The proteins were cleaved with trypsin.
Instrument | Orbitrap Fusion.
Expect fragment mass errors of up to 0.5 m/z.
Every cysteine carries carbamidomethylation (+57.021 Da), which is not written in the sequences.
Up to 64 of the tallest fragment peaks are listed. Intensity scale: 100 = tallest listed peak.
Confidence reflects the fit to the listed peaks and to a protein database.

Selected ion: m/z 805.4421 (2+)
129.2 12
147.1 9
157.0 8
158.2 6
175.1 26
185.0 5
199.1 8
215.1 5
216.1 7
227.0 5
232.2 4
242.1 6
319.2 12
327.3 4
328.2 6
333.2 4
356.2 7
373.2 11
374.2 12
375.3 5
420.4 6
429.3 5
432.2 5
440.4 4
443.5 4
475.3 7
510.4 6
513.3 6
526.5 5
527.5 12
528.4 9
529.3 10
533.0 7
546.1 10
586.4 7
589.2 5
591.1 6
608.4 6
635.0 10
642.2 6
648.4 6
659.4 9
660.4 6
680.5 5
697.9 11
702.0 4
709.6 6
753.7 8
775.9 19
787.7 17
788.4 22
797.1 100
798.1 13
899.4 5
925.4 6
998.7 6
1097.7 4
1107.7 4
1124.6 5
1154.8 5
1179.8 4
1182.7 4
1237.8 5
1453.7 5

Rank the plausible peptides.
* RSEIAQLTVVGSHGR (prob. 0.99)

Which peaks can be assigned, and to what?
a1	129.2
y1-H2O	157.0
y1	175.1
y2-NH3	215.1
a2	216.1
b2-NH3	227.0
y2	232.2
b3	373.2
y5	513.3
y10++	527.5
a5	529.3
b8	899.4
y9	925.4
b9	998.7
b10	1097.7
y11-NH3	1107.7
y11	1124.6
b11	1154.8
y12	1237.8
y14	1453.7

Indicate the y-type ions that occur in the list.
y1, y2, y5, y9, y10, y11, y12 and y14.

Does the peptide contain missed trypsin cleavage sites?
n = 1; after R1.